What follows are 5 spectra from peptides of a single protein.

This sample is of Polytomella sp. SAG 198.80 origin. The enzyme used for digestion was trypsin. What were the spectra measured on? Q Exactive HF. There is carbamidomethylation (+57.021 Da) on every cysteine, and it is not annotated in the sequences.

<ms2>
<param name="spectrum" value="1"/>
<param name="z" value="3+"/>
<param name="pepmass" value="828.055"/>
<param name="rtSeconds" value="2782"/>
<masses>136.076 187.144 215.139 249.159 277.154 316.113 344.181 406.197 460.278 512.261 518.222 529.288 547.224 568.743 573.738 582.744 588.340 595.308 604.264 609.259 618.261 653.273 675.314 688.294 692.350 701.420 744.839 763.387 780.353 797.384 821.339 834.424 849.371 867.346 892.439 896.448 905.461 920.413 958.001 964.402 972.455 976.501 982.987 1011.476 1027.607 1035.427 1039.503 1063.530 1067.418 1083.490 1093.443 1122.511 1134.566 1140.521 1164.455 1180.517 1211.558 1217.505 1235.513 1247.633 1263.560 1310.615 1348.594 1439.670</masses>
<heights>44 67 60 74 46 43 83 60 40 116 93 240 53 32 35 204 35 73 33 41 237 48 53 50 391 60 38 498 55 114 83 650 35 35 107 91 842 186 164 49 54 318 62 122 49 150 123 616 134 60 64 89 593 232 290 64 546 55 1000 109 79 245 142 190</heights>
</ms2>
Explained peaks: 529.288: y4, 692.350: y5, 763.387: y6, 834.424: y7, 905.461: y8, 976.501: y9, 1063.530: y10, 1134.566: y11, 821.339: b8, 920.413: b9, 1035.427: b10, 518.222: b10²⁺, 582.744: b11²⁺, 1235.513: b12, 618.261: b12²⁺, 1348.594: b13, 512.261: y4-NH3, 573.738: b11-H2O²⁺, 1217.505: b12-H2O, 609.259: b12-H2O²⁺, 744.839: b15-H2O²⁺, 780.353: b16-H2O²⁺, 316.113: int(DEA), 136.076: immonium Y
Top hit: APHSPDSEVDEAIASAAAAYPAWR
Conf.: 99%

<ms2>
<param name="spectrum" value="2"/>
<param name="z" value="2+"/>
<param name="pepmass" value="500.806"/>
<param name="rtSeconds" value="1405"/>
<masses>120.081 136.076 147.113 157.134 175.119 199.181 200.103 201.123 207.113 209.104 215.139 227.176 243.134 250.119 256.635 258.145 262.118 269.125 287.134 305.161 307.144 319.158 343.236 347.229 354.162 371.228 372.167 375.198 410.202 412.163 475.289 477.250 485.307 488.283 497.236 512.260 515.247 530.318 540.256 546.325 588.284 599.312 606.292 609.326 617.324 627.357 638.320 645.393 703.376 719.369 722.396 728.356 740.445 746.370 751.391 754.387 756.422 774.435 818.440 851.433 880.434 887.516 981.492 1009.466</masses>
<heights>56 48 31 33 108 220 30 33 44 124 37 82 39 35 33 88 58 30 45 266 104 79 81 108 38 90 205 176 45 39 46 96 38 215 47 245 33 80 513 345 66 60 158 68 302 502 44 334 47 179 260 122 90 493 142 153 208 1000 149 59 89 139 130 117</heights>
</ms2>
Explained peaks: 147.113: y1, 347.229: y3, 475.289: y4, 546.325: y5, 645.393: y6, 774.435: y7, 887.516: y8, 227.176: b2, 756.422: y7-H2O, 199.181: a2, 269.125: int(AQS-H2O), 287.134: int(AQS)
Top hit: LLEVAQSLK
Conf.: 99%
Probably mixed in: YRGYPIEEIAER/3 at m/z 499.26, with 175.119: y1, 375.198: y3, 488.283: y4, 540.256: b4, 617.324: y5, 746.370: y6

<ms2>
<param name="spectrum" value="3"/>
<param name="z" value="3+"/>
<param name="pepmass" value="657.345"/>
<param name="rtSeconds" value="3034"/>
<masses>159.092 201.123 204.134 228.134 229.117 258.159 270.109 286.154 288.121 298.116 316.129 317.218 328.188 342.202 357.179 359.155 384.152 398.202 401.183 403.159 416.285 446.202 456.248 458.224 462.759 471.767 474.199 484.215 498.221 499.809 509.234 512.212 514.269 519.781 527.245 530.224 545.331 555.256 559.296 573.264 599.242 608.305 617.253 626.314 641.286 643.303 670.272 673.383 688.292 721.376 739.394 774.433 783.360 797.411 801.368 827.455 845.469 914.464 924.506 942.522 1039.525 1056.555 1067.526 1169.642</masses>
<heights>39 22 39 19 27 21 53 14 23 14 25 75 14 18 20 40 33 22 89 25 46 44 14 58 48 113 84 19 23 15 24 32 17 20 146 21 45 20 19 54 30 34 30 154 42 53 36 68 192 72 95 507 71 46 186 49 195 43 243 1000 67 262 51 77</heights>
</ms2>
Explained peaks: 204.134: y2, 317.218: y3, 416.285: y4, 545.331: y5, 673.383: y6, 774.433: y7, 845.469: y8, 942.522: y9, 471.767: y9²⁺, 1056.555: y10, 1169.642: y11, 288.121: b3, 474.199: b4, 573.264: b5, 688.292: b6, 801.368: b7, 914.464: b8, 328.188: y6-H2O²⁺, 827.455: y8-H2O, 924.506: y9-H2O, 462.759: y9-H2O²⁺, 1039.525: y10-NH3, 519.781: y10-H2O²⁺, 270.109: b3-H2O, 555.256: b5-H2O, 670.272: b6-H2O, 783.360: b7-H2O, 446.202: a4, 201.123: int(DI-CO), 228.134: int(IN), 229.117: int(DI), 258.159: int(WV-CO), 286.154: int(WV), 298.116: int(EW-H2O), 316.129: int(EW), 342.202: int(DII), 357.179: int(QEV), 359.155: int(TQE), 398.202: int(PATQ), 401.183: int(WVD), 403.159: int(SEW), 458.224: int(TQEV), 527.245: int(PATQE), 530.224: int(EWVD), 626.314: int(PATQEV), 159.092: immonium W
Top hit: ASEWVDIINPATQEVLGK
Conf.: 99%

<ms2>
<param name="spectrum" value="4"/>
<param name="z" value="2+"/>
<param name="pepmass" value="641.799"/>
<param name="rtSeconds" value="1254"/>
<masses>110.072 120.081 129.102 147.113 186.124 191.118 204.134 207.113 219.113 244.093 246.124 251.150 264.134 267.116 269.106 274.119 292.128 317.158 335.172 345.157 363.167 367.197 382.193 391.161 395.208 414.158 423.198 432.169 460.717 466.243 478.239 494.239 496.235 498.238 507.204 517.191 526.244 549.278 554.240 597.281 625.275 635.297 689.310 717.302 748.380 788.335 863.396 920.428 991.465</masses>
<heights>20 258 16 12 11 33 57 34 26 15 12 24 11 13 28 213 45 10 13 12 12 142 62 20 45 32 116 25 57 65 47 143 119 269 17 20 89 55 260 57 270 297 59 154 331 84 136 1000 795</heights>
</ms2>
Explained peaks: 147.113: y1, 204.134: y2, 367.197: y3, 498.238: y4, 635.297: y5, 748.380: y6, 920.428: y8, 460.717: y8²⁺, 991.465: y9, 496.235: y9²⁺, 292.128: b3, 363.167: b4, 129.102: y1-H2O, 186.124: y2-H2O, 423.198: y7-H2O²⁺, 274.119: b3-H2O, 345.157: b4-H2O, 264.134: a3, 335.172: a4, 191.118: int(FA-CO), 219.113: int(FA), 244.093: int(AGD), 251.150: int(LH), 269.106: int(HM), 382.193: int(LHM), 391.161: int(FAGD), 432.169: int(HMY), 110.072: immonium H, 120.081: immonium F
Top hit: GSFAGDLHMYGK
Conf.: 99%

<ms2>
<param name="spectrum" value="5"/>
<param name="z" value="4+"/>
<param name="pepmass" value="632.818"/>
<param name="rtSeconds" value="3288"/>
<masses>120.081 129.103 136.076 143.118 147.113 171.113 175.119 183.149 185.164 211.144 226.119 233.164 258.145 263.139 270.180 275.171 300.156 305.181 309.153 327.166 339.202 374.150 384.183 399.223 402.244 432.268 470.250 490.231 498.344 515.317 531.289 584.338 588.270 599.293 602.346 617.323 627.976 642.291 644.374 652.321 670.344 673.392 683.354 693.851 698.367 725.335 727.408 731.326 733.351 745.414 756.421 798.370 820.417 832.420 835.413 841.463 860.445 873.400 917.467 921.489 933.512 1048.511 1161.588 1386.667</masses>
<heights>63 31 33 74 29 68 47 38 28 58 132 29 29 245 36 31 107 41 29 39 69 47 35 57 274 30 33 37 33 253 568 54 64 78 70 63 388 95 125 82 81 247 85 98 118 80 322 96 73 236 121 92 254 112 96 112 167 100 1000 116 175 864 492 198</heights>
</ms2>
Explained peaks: 175.119: y1, 402.244: y4, 531.289: y5, 644.374: y6, 745.414: y7, 860.445: y8, 917.467: y9, 1048.511: y10, 1161.588: y11, 693.851: y13²⁺, 171.113: b2, 300.156: b3, 399.223: b4, 698.367: b7, 727.408: y7-H2O, 143.118: a2, 226.119: int(PQ), 339.202: int(PQL), 374.150: int(AACA), 642.291: int(PQLMGD)
Top hit: GLEVVEAACAAAPQLMGDTIEGVAR
Conf.: 99%

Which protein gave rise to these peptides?
methylmalonate-semialdehyde dehydrogenase (CoA acylating) (PPAR00522_LOCUS416, A0A7S0UIT6, Polytomella parva).

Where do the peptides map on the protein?
ASEWVDIINPATQEVLGK (55-72), APHSPDSEVDEAIASAAAAYPAWR (73-96), GLEVVEAACAAAPQLMGDTIEGVAR (143-167), LLEVAQSLK (346-354), GSFAGDLHMYGK (502-513).

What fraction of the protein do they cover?
Out of 574 residues, 88; that is 15%.